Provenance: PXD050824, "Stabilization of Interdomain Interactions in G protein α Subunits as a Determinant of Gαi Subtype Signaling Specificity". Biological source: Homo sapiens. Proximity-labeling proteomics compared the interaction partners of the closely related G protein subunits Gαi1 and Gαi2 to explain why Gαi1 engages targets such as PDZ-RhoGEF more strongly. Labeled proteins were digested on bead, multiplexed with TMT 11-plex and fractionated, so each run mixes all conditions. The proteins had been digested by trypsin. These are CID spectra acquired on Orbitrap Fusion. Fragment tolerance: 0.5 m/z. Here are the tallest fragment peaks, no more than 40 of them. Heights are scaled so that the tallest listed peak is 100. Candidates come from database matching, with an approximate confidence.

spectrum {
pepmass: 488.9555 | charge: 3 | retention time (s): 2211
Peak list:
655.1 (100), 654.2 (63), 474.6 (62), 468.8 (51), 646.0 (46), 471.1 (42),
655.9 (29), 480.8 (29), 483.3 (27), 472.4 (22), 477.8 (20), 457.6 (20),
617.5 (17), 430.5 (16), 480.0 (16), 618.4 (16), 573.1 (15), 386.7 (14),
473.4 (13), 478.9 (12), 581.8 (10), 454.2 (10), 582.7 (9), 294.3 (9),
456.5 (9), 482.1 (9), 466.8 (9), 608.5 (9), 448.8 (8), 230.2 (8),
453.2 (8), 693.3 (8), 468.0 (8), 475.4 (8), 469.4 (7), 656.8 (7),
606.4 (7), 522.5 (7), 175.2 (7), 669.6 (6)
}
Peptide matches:
  [+229.1629]-K[+229.1629]ANSTTTAGR: 0.99
Modifications: a TMT 6/10/11-plex tag on the N-terminus and a TMT 6/10/11-plex tag on K1
Chemical formula: C55[13C]8H111N17[15N]2O20
Calculated mass: 1463.8462 Da
Bond coverage: 7 of 9
Protein match: Bromodomain-containing protein 3 (BRD3, Q15059)
Taxon: Homo sapiens
Measured neutral mass: 1463.845 Da
Fragment ions: y1 175.2, y6 606.4, y7 693.3, b1++ 294.3, b3++ 386.7, b4++ 430.5, b5++ 480.8, b7++ 581.8, b8++ 617.5, b9++ 646.0, b6-H2O++ 522.5, b7-H2O++ 573.1, b8-H2O++ 608.5, precursor-H2O+++ 483.3